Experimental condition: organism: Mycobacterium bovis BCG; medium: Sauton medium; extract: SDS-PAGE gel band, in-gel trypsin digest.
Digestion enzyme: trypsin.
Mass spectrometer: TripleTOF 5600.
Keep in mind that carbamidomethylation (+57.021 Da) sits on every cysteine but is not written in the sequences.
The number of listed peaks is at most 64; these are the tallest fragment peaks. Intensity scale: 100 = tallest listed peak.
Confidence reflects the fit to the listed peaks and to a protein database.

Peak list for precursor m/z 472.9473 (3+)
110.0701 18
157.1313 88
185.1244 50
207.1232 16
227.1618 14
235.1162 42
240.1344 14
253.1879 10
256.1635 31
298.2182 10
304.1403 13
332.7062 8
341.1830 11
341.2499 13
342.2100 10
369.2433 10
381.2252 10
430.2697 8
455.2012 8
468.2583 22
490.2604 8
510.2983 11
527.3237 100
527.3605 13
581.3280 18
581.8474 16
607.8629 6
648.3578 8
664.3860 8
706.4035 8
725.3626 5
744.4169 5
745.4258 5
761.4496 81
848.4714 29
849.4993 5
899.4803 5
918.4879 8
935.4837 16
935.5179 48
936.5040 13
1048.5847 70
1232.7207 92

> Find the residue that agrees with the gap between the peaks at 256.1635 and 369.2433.
Delta = 113.0798; match: leucine or isoleucine (L/I) (residue mass 113.0841).

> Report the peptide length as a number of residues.
It contains 14 residues.

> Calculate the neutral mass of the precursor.
Applying (m/z − 1.00728) × 3 yields 1415.820 Da.

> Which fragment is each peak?
430.2697 = y(4), 527.3237 = y(5) +P, 664.3860 = y(6) +H, 761.4496 = y(7) +P, 381.2252 = y(7)²⁺, 848.4714 = y(8) +S, 935.5179 = y(9) +S, 468.2583 = y(9)²⁺, 1048.5847 = y(10) +I, 1232.7207 = y(12) +AL, 256.1635 = b(3) +AIA, 369.2433 = b(4) +L, 342.2100 = y(3)-NH3, 510.2983 = y(5)-NH3, 744.4169 = y(7)-NH3, 918.4879 = y(9)-NH3, 607.8629 = y(12)-H2O²⁺, 157.1313 = a(2), 207.1232 = int. PH-CO, 235.1162 = int. PH, 240.1344 = int. PAA, 110.0701 = imm(H)

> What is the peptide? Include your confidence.
AIALISSPHPAALR - confident

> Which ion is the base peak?
m/z: 527.3237 | Ion: y(5) | Description: the last 5 residues (PAALR), charge 1+

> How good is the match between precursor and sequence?
The theoretical value, m/z 472.9489, yields a relative error of -3.4 ppm.

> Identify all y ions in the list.
y4, y5, y6, y7, y8, y9, y10 and y12.

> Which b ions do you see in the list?
b3 and b4.